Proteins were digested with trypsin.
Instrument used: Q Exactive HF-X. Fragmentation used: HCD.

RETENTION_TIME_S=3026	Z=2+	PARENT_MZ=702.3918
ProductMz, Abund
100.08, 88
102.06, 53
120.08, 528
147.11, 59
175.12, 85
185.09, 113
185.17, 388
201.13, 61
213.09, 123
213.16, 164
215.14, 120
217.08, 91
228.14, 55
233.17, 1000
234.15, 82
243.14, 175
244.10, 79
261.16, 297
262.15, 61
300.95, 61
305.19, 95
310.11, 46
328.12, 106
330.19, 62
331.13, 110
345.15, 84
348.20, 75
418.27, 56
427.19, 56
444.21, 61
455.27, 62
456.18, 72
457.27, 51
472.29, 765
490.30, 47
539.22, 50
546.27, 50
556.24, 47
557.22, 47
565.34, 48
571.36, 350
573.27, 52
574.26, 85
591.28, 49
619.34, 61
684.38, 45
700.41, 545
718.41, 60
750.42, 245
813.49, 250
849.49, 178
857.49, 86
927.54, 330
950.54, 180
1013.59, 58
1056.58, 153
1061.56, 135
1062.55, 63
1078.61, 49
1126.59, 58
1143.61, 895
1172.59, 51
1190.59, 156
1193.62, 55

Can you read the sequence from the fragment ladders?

With a charge of 2+, the precursor at m/z 702.3918 amounts to 1402.769 Da as a neutral molecule.

Start at 19.018 (water plus a proton) and follow the y series from the C-terminus:
y1 175.12: +156.10 = R
y2 262.15: +87.03 = S
y4 472.29: +210.14 = a gap that could be L/I + P
y5 571.36: +99.07 = V
y6 700.41: +129.05 = E
y7 813.49: +113.08 = L/I
y8 927.54: +114.05 = N
y9 1056.58: +129.04 = E
y10 1143.61: +87.03 = S
Delta mass, final y ion to intact peptide (MH+): 260.17 = a gap that could be F + L/I

b ladder as read from the N-terminus, with a proton (1.007) as the base:
b2 261.16: +260.15 = a gap that could be F + L/I
b3 348.20: +87.04 = S
b5 591.28: +243.08 = a gap that could be D + Q, or E + N

These steps get as far as [260.15]SENLEV[210.14]SR, leaving the gaps open. I and L are not distinguished.

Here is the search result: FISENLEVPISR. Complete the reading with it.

- FI: calculated 260.152, observed 260.15
- PI: calculated 210.137, observed 210.14
Whole peptide: calculated 1402.746 Da, measured 1402.769.

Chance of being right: 99%
Explained peaks: 233.17 [a2], 1143.61 [y10], 472.29 [y4], 700.41 [y6], 120.08 [imm F], 571.36 [y5], 927.54 [y8], 261.16 [b2], 813.49 [y7], 243.14 [internal LE], 1056.58 [y9], 215.14 [internal LE-28], 331.13 [internal SEN], 217.08 [internal SE], 574.26 [b5-17], 175.12 [y1], 244.10 [internal EN], 348.20 [b3], 330.19 [b3-18], 455.27 [y4-17], 262.15 [y2], 444.21 [internal ISEN], 201.13 [internal IS], 1126.59 [y10-17], 228.14 [internal NL], 102.06 [imm E], 591.28 [b5]
Apparently also in the isolation window: DPDQTVGQFLASK [z=2] - 147.11 [y1], 213.09 [b2], 234.15 [y2], 305.19 [y3], 328.12 [b3], 418.27 [y4], 456.18 [b4], 557.22 [b5], 565.34 [y5], 750.42 [y7], 849.49 [y8], 950.54 [y9]